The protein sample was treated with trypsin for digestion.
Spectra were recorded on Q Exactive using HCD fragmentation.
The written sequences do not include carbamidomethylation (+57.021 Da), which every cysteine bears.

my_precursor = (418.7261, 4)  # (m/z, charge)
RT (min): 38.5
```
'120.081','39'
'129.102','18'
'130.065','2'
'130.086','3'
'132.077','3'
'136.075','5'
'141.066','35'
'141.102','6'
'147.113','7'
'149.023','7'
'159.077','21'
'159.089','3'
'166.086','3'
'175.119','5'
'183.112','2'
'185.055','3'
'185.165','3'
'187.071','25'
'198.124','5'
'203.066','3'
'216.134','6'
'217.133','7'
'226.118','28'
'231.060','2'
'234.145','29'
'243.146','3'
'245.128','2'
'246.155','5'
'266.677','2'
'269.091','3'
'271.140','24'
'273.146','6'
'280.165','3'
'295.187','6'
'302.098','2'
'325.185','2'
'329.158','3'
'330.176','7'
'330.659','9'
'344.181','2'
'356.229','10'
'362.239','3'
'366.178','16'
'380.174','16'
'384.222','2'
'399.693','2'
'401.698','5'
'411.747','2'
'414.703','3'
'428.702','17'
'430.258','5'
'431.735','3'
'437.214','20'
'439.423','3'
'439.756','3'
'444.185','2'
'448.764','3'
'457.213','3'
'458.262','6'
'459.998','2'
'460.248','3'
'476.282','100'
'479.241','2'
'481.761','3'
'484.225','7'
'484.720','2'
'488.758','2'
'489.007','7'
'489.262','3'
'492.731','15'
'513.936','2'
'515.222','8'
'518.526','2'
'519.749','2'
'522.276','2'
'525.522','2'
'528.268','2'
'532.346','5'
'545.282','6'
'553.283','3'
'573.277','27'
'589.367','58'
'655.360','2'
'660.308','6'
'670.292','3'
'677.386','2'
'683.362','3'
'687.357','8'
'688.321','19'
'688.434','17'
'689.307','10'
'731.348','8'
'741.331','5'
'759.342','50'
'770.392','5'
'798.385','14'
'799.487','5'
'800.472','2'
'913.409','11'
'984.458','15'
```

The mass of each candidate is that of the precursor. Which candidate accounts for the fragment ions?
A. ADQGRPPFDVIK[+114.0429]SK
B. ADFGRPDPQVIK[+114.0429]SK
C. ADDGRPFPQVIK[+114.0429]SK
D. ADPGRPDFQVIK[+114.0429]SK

C

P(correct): 0.99
Labelled peaks:
147.113,y1
234.145,y2
476.282,y3
589.367,y4
295.187,y4²⁺
688.434,y5
187.071,b2
302.098,b3
515.222,b5
759.342,b7
380.174,b7²⁺
428.702,b8²⁺
984.458,b9
492.731,b9²⁺
129.102,y1-H2O
130.086,y1-NH3
216.134,y2-H2O
448.764,y7-NH3²⁺
677.386,y11-NH3²⁺
741.331,b7-H2O
159.077,a2
731.348,a7
198.124,int(PQ-CO)
203.066,int(DD-CO)
217.133,int(PF-CO)
226.118,int(PQ)
231.060,int(DD)
245.128,int(PF)
325.185,int(PQV)
329.158,int(DGR)
330.176,int(K[+114.0429]S)
356.229,int(IK[+114.0429])
444.185,int(DDGR)
120.081,Imm-F